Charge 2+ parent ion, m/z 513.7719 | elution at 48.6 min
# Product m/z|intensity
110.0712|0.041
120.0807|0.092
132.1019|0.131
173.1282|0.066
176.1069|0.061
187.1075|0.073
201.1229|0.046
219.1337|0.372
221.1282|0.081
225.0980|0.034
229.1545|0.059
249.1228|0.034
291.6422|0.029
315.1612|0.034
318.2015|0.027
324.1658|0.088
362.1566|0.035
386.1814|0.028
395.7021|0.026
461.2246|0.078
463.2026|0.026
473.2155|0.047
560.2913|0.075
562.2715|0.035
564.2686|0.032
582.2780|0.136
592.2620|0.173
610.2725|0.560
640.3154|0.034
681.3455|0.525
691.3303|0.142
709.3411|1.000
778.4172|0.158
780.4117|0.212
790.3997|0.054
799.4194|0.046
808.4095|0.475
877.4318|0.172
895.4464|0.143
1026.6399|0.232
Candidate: FTHSHVVSL 99%
Cleavages seen: 7 of 8; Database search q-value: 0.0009; From protein: Serine/threonine-protein kinase 36 (STK36, Q9NRP7); Location: 791-799; Protein's organism: Homo sapiens; Residues whose order the peaks leave open: F1-T2
What each peak is: 110.0712 = immonium H, 120.0807 = immonium F, 132.1019 = y1, 187.1075 = internal-VS, 201.1229 = y2-18, 219.1337 = y2, 221.1282 = a2, 225.0980 = internal-HS, 249.1228 = b2, 318.2015 = y3, 324.1658 = internal-SHV, 362.1566 = internal-HSH, 386.1814 = b3, 395.7021 = b7-18^2, 461.2246 = internal-HSHV, 463.2026 = internal-THSH, 473.2155 = b4, 582.2780 = a5, 592.2620 = b5-18, 610.2725 = b5, 681.3455 = a6, 691.3303 = b6-18, 709.3411 = b6, 778.4172 = y7, 780.4117 = a7, 790.3997 = b7-18, 808.4095 = b7, 877.4318 = b8-18, 895.4464 = b8

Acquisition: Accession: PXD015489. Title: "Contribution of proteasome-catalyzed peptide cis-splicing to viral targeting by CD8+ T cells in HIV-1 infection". This one is from Homo sapiens. Sample details: strain: CD4.221 HLA-C*03:03 transfectant; material: B cell line cells; treatment: HIV-1 NL4-3 infection; extract: HLA class I-bound peptides (W6/32 immunoprecipitation). Measurement was carried out with no protease digestion. What were the spectra measured on? Orbitrap Fusion Lumos.